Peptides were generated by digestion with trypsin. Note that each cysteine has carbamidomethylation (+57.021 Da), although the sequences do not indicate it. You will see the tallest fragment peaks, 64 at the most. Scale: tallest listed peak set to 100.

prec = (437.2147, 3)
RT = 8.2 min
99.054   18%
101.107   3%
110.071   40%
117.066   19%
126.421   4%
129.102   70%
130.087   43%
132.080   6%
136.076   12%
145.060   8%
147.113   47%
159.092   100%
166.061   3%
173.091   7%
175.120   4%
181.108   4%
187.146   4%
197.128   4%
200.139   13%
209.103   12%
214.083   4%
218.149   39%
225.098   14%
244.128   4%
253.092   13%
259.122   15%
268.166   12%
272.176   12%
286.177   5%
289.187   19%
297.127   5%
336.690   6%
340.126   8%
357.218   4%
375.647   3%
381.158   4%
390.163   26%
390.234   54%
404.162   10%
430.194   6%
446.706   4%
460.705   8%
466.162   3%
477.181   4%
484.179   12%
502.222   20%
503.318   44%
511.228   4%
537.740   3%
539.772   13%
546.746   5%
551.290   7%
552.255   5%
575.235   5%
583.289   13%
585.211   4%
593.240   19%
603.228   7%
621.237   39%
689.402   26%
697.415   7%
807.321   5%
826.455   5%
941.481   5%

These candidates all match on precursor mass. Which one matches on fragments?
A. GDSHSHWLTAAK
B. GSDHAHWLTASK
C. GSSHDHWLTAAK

(C)

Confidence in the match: firm, 99%
Fragment annotation:
ion	m/z
Imm-W	159.09
y1-H2O	129.10
y4	390.23
y1	147.11
y5	503.32
y1-NH3	130.09
Imm-H	110.07
b6	621.24
y2	218.15
y6	689.40
b9-H2O++	502.22
y3	289.19
a6	593.24
a2	117.07
internal-SH	225.10
internal-HD	253.09
y10++	583.29
y2-H2O	200.14
y9++	539.77
internal-LTA-H2O	268.17
b5	484.18
b7++	404.16
internal-SHD	340.13
b2	145.06
b8++	460.71
b6-H2O	603.23
internal-TA	173.09
y6-NH3++	336.69
internal-DHWL	552.26
y8	941.48
y7	826.46
b7	807.32
b10++	546.75
internal-LTA	286.18
b3-H2O	214.08
internal-SHDH	477.18
b9++	511.23
internal-TAA	244.13
b10-H2O++	537.74
Imm-K	101.11
b5-H2O	466.16